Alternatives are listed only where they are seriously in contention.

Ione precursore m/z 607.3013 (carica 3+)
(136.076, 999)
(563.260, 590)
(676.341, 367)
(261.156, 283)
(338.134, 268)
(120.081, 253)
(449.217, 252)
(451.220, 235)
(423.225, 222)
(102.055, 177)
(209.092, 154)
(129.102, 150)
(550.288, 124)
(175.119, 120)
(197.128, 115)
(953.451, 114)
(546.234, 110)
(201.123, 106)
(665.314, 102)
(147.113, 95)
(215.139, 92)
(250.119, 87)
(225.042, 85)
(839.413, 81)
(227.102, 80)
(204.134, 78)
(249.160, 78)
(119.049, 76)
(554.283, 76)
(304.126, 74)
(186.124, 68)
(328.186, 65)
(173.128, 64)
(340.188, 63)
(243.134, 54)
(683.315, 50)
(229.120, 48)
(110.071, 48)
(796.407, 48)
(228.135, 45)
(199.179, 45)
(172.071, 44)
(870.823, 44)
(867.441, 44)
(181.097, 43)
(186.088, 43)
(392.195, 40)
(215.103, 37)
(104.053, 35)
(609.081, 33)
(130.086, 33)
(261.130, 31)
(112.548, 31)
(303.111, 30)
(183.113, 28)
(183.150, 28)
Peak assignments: y1 +K = 147.113, y2 +G = 204.134, y3 +G = 261.156, y4 +M = 392.195, y5 +G = 449.217, y6 +N = 563.260, y7 +I = 676.341, y8 +Y = 839.413, y9 +N = 953.451, b2 +EP = 227.102, b7 = 796.407, b8 +A = 867.441, y1-H2O = 129.102, y1-NH3 = 130.086, y2-H2O = 186.124, y6-NH3 = 546.234, b2-H2O = 209.092, b3-H2O = 338.134, b4-H2O = 451.220, b5-H2O = 550.288, b6-H2O = 665.314, a1 = 102.055, NG internal = 172.071, AN internal = 186.088, DL-CO internal = 201.123, VD internal = 215.103, EI-CO internal = 215.139, IN internal = 228.135, DL internal = 229.120, EI internal = 243.134, NGM internal = 303.111, IVD internal = 328.186, PEI internal = 340.188, PEIVD internal = 554.283, immonium M = 104.053, immonium Y = 136.076
Rank 1: EPEIVDLANYINGMGGK
Est. probability: 99%
Elemental formula: C79H126N20O27S
Calculated monoisotopic mass: 1818.8822 Da
Error: -0.1 ppm
Matched intensity: 77%
Bonds covered: 11 of 16
Source protein: UDP-N-acetylglucosamine 1-carboxyvinyltransferase 1 (murAA, P70965)
Neutral mass: 1818.882 Da
Residues whose order the peaks leave open: E1-P2, E3-L7

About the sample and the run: The specimen is from Bacillus subtilis subsp. subtilis str. 168. Sample details: strain: 168. Proteins were cut into peptides with trypsin. Source instrument: Q Exactive.